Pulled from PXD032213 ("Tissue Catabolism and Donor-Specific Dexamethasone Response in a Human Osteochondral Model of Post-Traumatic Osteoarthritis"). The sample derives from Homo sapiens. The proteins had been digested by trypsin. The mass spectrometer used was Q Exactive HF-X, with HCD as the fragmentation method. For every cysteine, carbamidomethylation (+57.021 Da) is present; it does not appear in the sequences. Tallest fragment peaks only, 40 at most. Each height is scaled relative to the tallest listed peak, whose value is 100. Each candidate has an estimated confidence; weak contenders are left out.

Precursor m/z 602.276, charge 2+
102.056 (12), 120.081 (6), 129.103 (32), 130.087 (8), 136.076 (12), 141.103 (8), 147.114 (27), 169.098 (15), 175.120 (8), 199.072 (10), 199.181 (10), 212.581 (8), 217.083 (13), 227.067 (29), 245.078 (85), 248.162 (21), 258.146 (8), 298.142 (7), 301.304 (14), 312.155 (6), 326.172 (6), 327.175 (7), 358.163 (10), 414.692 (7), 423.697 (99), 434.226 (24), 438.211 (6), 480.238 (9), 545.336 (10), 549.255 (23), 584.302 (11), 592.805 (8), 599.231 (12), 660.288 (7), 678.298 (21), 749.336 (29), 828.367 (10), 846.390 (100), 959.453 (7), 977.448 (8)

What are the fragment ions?
147.114,y1
248.162,y2
434.226,y4
549.255,y5
678.298,y6
749.336,y7
846.390,y8
423.697,y8++
480.238,y9++
245.078,b2
358.163,b3
129.103,y1-H2O
130.087,y1-NH3
660.288,y6-H2O
414.692,y8-H2O++
227.067,b2-H2O
102.056,a1
217.083,a2
141.103,internal PA-CO
169.098,internal PA
298.142,internal PAE
326.172,internal DLP
599.231,internal PAEN[+0.9840]GE

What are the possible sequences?
1) EDLPAEN[+0.9840]GETK - 0.99

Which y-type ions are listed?
y1, y2, y4, y5, y6, y7, y8 and y9.